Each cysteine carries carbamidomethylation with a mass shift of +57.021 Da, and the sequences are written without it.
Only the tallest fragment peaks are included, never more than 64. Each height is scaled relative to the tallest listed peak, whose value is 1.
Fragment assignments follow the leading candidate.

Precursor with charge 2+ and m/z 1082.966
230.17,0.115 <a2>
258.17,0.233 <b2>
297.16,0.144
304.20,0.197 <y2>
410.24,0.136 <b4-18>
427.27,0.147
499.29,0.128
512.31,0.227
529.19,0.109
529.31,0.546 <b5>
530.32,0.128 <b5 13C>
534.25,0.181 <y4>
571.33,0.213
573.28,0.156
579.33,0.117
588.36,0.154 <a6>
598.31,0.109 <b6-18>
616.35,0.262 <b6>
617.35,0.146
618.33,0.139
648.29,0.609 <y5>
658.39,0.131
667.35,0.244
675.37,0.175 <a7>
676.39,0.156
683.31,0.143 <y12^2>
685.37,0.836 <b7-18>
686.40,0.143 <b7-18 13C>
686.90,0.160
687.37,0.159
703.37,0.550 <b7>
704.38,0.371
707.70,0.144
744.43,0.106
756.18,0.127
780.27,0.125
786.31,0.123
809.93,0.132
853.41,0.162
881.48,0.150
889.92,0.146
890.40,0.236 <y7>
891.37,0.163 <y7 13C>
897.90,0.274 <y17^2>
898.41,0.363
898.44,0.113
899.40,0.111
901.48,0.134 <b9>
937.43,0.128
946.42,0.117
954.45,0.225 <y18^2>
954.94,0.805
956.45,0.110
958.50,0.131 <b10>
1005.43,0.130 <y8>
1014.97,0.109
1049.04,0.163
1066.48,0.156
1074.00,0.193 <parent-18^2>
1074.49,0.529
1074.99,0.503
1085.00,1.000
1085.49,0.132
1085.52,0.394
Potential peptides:
  AWLGTSSPTGAMDNQNDDER | 99%
Theoretical neutral mass: 2163.9127 Da
Matched intensity: 41%
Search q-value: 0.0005
Source protein: Membrane protein TMS1 (TMS1, Q12116)
Residues: 373-392
Species: Saccharomyces cerevisiae
Measured neutral mass: 2163.917 Da
Order not fixed by the main ion series: A1-W2, G4-T5, A11-M12, N14-Q15, E19-R20

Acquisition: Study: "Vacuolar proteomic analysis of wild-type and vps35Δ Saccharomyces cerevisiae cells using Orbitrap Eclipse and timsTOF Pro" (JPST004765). Taxonomy: Saccharomyces cerevisiae. Recorded for this sample: strain: BY4741; material: isolated vacuoles; genotype: vps35 deletion; time: stationary phase. The protein sample was treated with trypsin for digestion. Fragment masses are of low resolution, good to about 0.5 m/z.